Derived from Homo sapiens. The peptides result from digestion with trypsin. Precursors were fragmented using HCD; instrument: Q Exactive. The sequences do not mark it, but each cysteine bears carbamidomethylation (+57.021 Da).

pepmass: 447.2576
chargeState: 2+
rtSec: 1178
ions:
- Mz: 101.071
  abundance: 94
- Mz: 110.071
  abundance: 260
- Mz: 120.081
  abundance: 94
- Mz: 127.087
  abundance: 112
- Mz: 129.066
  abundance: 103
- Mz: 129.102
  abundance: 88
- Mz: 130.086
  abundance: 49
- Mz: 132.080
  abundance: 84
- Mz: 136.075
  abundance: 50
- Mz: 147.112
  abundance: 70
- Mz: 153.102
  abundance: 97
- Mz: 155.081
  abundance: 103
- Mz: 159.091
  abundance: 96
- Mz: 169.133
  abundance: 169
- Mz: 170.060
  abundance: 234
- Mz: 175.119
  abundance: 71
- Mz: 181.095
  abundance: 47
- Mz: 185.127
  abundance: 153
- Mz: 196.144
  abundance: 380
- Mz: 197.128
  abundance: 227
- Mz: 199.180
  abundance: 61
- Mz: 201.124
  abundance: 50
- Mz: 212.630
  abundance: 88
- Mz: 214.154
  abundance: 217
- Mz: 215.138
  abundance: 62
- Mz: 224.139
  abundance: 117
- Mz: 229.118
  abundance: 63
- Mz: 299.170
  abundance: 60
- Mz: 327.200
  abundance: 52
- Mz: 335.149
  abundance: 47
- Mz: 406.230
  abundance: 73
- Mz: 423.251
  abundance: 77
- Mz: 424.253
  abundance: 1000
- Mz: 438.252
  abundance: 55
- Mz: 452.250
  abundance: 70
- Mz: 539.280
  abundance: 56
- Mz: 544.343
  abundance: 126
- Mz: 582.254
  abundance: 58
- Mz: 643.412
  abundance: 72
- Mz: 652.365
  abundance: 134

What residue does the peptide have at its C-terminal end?
Arginine, i.e. R.

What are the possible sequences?
QILDPAAR[+10.0083]
Confidence: high, 99%

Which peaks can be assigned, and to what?
185.127 is y1 | 327.200 is y3 | 424.253 is y4 | 212.630 is y4++ | 539.280 is y5 | 652.365 is y6 | 224.139 is b2-H2O | 452.250 is b4-H2O | 101.071 is a1 | 214.154 is a2 | 438.252 is precursor-H2O++

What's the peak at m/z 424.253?
The annotation at m/z 424.253 is y4, which stands for the last 4 residues (PAAR), charge 1+.

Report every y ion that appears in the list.
y1, y3, y4, y5 and y6.

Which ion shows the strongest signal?
Peak m/z 424.253 -> y4: the last 4 residues (PAAR), charge 1+.

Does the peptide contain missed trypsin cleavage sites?
None.